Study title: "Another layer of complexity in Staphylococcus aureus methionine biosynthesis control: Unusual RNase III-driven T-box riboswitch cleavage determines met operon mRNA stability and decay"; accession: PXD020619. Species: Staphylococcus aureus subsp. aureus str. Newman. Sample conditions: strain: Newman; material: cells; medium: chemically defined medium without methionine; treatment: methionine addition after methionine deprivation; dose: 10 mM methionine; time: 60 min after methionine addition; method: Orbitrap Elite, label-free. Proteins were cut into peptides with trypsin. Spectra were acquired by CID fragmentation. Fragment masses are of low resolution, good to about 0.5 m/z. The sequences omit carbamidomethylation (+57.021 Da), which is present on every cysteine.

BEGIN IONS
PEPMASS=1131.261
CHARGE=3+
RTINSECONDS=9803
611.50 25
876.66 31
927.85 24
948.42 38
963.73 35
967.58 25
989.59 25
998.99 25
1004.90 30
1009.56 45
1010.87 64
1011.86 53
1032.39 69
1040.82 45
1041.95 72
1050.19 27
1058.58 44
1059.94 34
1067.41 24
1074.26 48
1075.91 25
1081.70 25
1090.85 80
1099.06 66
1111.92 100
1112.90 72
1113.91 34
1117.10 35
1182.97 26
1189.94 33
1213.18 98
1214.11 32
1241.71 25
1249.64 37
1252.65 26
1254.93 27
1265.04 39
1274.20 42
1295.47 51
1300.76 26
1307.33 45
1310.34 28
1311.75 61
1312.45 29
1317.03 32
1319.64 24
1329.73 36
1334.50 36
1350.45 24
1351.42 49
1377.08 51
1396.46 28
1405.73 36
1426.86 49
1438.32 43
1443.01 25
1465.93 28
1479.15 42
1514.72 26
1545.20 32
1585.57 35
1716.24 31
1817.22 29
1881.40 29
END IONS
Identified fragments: 1111.92 y11; 1090.85 b19^2+; 1112.90 y11 M+1; 1311.75 y13; 1295.47 y24^2+; 1117.10 y21^2+; 1059.94 y20^2+; 1189.94 b21^2+; 1514.72 y28^2+; 1081.70 b19-H2O^2+; 967.58 b17-H2O^2+
Ranked matches:
1. EYAIVNLDQLN(deam)KFEDGTEVTPALLVESGVVK, probability 50%
Observed mass: 3390.761 Da